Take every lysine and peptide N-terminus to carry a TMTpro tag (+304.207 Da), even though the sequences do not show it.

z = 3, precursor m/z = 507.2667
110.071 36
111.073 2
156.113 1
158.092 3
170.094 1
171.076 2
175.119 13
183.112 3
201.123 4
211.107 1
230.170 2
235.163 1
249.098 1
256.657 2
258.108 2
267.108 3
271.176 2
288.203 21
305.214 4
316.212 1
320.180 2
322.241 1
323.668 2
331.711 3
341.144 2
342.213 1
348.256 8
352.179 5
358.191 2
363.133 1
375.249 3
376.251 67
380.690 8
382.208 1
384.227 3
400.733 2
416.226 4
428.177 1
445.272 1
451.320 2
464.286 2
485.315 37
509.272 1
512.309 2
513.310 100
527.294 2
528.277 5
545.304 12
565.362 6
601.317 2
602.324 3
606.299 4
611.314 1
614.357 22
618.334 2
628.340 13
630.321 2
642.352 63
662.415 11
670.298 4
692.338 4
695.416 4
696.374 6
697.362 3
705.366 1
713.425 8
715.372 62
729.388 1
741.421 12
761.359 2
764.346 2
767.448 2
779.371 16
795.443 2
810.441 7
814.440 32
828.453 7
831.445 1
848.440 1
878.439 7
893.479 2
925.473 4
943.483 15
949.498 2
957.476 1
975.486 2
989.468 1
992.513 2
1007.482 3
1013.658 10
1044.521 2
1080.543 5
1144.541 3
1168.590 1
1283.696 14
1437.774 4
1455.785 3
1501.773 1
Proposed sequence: AHEVSM[+15.9949]QELR
ID confidence: 99%
Elemental formula: C57[13C]7H107N17[15N]2O21S
Theoretical neutral mass: 1518.7785 Da
Matched intensity: 78%
Bonds covered: 8 of 9
Protein match: Myosin-14 (Myh14, Q6URW6)
Taxon: Mus musculus
Residues the ladder does not order: Q7-E8
Labelled peaks: 110.071 -> imm H, 111.073 -> imm H 13C, 158.092 -> y1-NH3, 175.119 -> y1, 249.098 -> internal-HE-H2O, 258.108 -> internal-QE, 267.108 -> internal-HE, 271.176 -> y2-NH3, 288.203 -> y2, 305.214 -> whole tag, 348.256 -> a1, 363.133 -> internal-SM[+15.9949]Q, 376.251 -> b1, 485.315 -> a2, 513.310 -> b2, 527.294 -> y4-H2O, 528.277 -> y4-NH3, 545.304 -> y4, 614.357 -> a3, 628.340 -> y5-CH4SO, 642.352 -> b3, 692.338 -> y5, 713.425 -> a4, 715.372 -> y6-CH4SO, 741.421 -> b4, 761.359 -> y6-H2O, 779.371 -> y6, 810.441 -> b5-H2O, 814.440 -> y7-CH4SO, 828.453 -> b5, 878.439 -> y7, 943.483 -> y8-CH4SO, 957.476 -> b6-H2O, 975.486 -> b6, 989.468 -> y8-H2O, 1007.482 -> y8, 1080.543 -> y9-CH4SO, 1144.541 -> y9, 1168.590 -> b8-CH4SO

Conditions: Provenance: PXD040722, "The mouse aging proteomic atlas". Sample source (organism): Mus musculus. Experimental condition: strain: C57BL/6J; genotype: wild type; mixed in run: ages 6, 15, 24 and 30 months. Proteins were digested with trypsin. The measurements were made on Orbitrap Fusion Lumos.